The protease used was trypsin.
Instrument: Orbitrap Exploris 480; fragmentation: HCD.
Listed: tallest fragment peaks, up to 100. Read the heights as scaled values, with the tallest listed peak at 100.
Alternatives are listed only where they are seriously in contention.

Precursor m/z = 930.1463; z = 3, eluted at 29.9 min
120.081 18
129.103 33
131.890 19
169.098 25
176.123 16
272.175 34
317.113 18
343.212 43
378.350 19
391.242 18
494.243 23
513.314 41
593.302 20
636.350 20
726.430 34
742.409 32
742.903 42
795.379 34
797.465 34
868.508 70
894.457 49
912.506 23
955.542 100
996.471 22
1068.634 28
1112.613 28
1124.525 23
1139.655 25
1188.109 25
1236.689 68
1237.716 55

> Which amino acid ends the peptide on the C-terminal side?
Arginine, R.

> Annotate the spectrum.
y10	955.542
y9	868.508
y13	1236.689
b9	894.457
y3	343.212
y5	513.314
y2	272.175
b8	795.379
y7	726.430
y8	797.465
y11	1068.634
PA internal	169.098
y12	1139.655
b5	494.243
b21^2	996.471
b6	593.302
NDS internal	317.113

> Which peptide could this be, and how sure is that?
EAGHVVAMVGDGINDSPALSAANVGIAPR (confidence 0.99)